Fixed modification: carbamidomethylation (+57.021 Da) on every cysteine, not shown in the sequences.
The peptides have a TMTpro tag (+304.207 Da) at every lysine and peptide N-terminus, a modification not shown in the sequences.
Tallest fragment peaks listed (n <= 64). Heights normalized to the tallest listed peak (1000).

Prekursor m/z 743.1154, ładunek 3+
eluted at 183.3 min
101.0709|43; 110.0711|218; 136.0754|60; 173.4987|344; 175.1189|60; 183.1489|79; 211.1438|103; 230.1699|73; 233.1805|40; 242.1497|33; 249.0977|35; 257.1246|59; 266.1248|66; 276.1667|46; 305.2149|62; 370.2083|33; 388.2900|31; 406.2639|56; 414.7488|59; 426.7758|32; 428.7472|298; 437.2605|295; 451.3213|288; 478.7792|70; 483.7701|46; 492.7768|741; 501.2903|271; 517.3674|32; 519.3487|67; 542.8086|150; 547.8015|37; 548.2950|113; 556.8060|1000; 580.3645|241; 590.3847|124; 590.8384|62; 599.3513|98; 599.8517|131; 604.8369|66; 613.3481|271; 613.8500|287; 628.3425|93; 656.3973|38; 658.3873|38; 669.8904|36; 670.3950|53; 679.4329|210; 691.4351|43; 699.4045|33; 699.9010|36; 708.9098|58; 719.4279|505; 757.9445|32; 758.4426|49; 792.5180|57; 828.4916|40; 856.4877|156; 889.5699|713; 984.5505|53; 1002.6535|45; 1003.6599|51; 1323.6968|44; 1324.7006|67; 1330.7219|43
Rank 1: TLAEHQQLIPLVEK - 99%
Formula: C89[13C]14H173N21[15N]4O28 | Calculated mass: 2226.3233 Da | Error: +0.5 ppm | Share of listed intensity explained: 72% | Cleavages seen: 13 of 13 | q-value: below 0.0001 | From protein: Ubiquitin carboxyl-terminal hydrolase isozyme L5 (Uchl5, Q9WUP7) | Residues: 302-315 | Species: Mus musculus | Observed mass: 2226.324 Da | Order taken from the database: none
Interpreted peaks:
y1: 451.3213
y2: 580.3645
y3: 679.4329
y4: 792.5180
y5: 889.5699
y6: 1002.6535
b1: 406.2639
b2: 519.3487
b3: 590.3847
b4: 719.4279
b5: 856.4877
b5^2: 428.7472
b6: 984.5505
b6^2: 492.7768
b7^2: 556.8060
b8^2: 613.3481
b9^2: 669.8904
b6-18^2: 483.7701
b7-18^2: 547.8015
b7-17^2: 548.2950
b8-17^2: 604.8369
a4: 691.4351
a5: 828.4916
int(IP-28): 183.1489
int(IP): 211.1438
int(QL): 242.1497
int(QQ): 257.1246
int(HQ): 266.1248
int(QQL): 370.2083
imm. Q: 101.0709
imm. H: 110.0711
intact tag: 305.2149
b8^2 M+1: 613.8500
b9^2 M+1: 670.3950
y6 M+1: 1003.6599

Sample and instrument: The origin of the sample is Mus musculus. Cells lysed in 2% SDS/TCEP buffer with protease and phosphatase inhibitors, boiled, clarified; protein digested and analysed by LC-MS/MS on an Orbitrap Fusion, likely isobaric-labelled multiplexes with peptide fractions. The proteins were cleaved with trypsin. The peptide ions were fragmented by HCD; the mass spectrometer was Orbitrap Fusion.